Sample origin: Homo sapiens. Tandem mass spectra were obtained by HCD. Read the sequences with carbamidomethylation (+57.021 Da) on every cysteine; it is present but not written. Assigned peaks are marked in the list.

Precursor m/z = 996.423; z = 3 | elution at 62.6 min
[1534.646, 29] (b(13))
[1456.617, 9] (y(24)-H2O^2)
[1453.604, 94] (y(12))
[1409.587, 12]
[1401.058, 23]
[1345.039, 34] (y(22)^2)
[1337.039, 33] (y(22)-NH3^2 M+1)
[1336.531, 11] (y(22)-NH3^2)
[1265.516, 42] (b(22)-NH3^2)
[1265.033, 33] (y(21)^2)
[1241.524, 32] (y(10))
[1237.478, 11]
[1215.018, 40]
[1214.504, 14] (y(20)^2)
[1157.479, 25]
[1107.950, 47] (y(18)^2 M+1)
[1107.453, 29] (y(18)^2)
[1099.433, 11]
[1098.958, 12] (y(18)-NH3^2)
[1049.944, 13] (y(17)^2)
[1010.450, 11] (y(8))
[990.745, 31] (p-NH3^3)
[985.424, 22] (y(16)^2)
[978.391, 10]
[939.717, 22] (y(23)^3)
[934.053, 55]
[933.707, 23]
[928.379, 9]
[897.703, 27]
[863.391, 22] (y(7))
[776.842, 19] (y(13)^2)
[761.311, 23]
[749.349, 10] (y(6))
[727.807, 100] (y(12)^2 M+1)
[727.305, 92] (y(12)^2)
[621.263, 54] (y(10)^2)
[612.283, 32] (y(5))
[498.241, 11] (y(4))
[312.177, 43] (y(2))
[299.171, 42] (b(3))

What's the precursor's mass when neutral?
From (m/z − 1.00728) × 3 we get 2986.247 Da.

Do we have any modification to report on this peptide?
No modification to report.

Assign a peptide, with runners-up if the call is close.
GIQCTDVDECKEVPDACFNHNGEHR
Estimated confidence: 0.99